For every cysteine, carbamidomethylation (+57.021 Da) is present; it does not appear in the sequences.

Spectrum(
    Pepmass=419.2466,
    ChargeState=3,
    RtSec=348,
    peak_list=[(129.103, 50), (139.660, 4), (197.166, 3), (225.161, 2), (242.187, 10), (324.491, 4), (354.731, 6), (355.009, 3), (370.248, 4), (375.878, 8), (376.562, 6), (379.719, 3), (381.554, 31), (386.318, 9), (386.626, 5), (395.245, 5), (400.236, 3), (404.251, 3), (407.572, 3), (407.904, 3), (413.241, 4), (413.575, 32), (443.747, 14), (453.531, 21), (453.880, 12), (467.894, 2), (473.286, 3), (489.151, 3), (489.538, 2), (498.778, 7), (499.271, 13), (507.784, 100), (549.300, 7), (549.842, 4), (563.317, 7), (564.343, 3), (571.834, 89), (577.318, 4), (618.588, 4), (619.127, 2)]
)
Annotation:
- 225.161: b2-17
- 242.187: b2
- 370.248: b3
- 379.719: y6^2
- 381.554: y9^3
- 413.241: precursor-18^3
- 413.575: precursor-17^3
- 443.747: y7^2
- 473.286: y4
- 498.778: y8-18^2
- 499.271: y8-17^2
- 507.784: y8^2
- 563.317: y9-17^2
- 571.834: y9^2
Assignment: IKQQREARVQ (prob. 99%)
Chemical formula: C52H94N20O16
Precursor mass error: +1.8 ppm
Explained intensity: 64%
Source protein: Glucose-6-phosphate isomerase (GPI, P06744)
Residues: 549-558
Order not shown by the fragments: R5-E6, A7-Q10

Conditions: The sample comes from Homo sapiens. The sample: strain: A375; material: melanoma cells; extract: MHC class I immunopeptides (mild acid elution); method: Orbitrap Astral, data dependent acquisition. Prep note: protease digestion skipped. MS2 fragmentation method: HCD.